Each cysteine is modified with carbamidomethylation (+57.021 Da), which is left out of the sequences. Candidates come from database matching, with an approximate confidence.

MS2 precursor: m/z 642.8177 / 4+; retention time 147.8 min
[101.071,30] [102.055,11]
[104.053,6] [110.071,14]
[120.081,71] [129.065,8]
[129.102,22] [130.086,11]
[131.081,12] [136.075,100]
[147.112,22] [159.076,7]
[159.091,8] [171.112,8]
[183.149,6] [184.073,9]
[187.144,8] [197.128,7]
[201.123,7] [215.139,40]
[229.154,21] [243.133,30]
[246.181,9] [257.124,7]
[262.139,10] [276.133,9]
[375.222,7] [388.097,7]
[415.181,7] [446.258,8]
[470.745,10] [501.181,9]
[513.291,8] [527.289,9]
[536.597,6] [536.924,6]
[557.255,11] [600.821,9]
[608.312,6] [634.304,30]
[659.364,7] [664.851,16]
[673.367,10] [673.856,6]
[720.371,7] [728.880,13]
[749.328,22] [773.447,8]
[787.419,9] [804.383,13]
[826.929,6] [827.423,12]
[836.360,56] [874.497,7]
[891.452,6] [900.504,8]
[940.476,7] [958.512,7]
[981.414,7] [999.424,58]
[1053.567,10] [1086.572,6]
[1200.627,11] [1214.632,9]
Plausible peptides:
1. LEGDAALNRLFQQIYSDGSDEVK	99%
Modifications: none
Error: -3.4 ppm
Cleavages seen: 15 of 22
Protein match: Protein SGT1 homolog (SUGT1, Q9Y2Z0)
Location: 303-325
Order taken from the database: L1-E2, G3-D4, L7-R9, G18-D20
Peak identities:
  136.075 Y immonium
  120.081 F immonium
  999.424 y9
  836.360 y8
  215.139 a2
  101.071 Q immonium
  634.304 y6
  243.133 b2
  129.102 y1-18
  749.328 y7
  147.112 y1
  229.154 y2-17
  664.851 b12^2
  728.880 b13^2
  1200.627 b11
  102.055 E immonium
  130.086 y1-17
  557.255 b6
  1053.567 b10
  470.745 b9^2
  246.181 y2
  600.821 b11^2
  276.133 FQ internal
  527.289 b10^2
  257.124 QQ internal
  375.222 y3
  940.476 b9
  981.414 y9-18
  415.181 b4
  720.371 b13-17^2

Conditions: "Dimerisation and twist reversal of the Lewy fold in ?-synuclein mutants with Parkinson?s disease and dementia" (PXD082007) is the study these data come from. The biological source of the sample is Homo sapiens. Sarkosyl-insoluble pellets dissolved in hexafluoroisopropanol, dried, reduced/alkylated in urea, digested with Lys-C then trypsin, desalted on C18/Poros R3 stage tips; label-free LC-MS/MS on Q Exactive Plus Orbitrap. The digesting enzyme was trypsin. Fragmentation | HCD.